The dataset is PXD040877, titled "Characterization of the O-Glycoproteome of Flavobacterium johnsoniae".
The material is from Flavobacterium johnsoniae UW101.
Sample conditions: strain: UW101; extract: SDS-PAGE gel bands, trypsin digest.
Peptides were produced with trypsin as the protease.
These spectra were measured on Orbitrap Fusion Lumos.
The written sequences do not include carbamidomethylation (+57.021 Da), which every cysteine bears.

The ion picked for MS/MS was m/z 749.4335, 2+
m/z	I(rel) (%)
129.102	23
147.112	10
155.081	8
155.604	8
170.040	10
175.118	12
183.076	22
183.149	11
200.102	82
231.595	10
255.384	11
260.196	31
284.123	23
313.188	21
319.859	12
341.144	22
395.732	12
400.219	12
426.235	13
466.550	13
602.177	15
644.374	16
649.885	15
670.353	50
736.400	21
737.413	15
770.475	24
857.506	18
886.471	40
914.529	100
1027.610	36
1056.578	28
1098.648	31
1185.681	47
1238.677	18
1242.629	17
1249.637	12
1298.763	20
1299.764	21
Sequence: AQLSAIGSPIKGDLK
Certainty: 0.99
Modified residues: none
Calculated monoisotopic mass: 1496.8562 Da
Error: -2.5 ppm
Matched intensity: 58%
Cleavages seen: 9 of 14
Measured neutral mass: 1496.852 Da
Stretches of unproven order: A1-Q2, P9-D13
Annotated peaks: {"914.529": "y9", "200.102": "b2", "1185.681": "y12", "1027.610": "y10", "260.196": "y2", "1098.648": "y11", "770.475": "y7", "129.102": "y1-H2O", "183.076": "b2-NH3", "1299.764": "y13 M+1", "313.188": "b3", "1298.763": "y13", "857.506": "y8", "1238.677": "b13", "649.885": "y13++", "400.219": "b4", "147.112": "y1"}